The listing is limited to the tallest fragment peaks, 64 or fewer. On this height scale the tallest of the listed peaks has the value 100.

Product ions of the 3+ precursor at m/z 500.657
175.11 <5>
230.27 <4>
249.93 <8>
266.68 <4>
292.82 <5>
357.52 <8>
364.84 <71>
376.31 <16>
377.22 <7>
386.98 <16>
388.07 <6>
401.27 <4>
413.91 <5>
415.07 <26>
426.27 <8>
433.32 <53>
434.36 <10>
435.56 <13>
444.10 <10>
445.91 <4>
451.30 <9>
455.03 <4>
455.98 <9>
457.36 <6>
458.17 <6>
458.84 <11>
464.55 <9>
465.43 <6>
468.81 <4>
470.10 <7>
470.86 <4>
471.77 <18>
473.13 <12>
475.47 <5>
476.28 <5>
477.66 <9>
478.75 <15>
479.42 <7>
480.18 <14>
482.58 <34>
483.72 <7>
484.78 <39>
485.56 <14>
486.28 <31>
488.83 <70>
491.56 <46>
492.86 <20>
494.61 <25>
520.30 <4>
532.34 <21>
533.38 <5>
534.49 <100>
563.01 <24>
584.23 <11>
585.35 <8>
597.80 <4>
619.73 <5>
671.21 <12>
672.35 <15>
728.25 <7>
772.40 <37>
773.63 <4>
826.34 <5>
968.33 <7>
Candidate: [+229.1629]-LNTITPVVGK[+229.1629]
Probability correct: 99%
Formula: C63[13C]8H124N14[15N]2O18 | Calculated monoisotopic mass: 1498.9489 Da | Share of listed intensity explained: 50% | Bond coverage: 8 of 9 | Protein: Chromodomain-helicase-DNA-binding protein 8 (CHD8, Q9HCK8) | Precursor neutral mass: 1498.949 Da
Peak assignments:
266.68,y3 2+
364.84,y5 2+
376.31,y1
386.98,b5 2+
415.07,y6 2+ or y2-H2O
433.32,y2
434.36,y2 iso1
435.56,b6 2+
457.36,b2
471.77,y7 2+
484.78,b7 2+
494.61,prec-H2O 3+
532.34,y3
533.38,y3 iso1
534.49,b8 2+
563.01,b9 2+
671.21,b4
772.40,b5

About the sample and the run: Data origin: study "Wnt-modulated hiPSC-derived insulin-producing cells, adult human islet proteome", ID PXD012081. Biological source: Homo sapiens. Sample details: run type: fraction series; material: hiPSC-derived pancreatic endocrine cells and adult pancreatic islets (mixed in TMT pool); extract: basic pH reversed-phase peptide fraction. Enzyme used for proteolysis: trypsin. The instrument was Orbitrap Fusion, and the fragmentation method was CID. Low-resolution MS/MS; allow 0.5 m/z on fragment masses.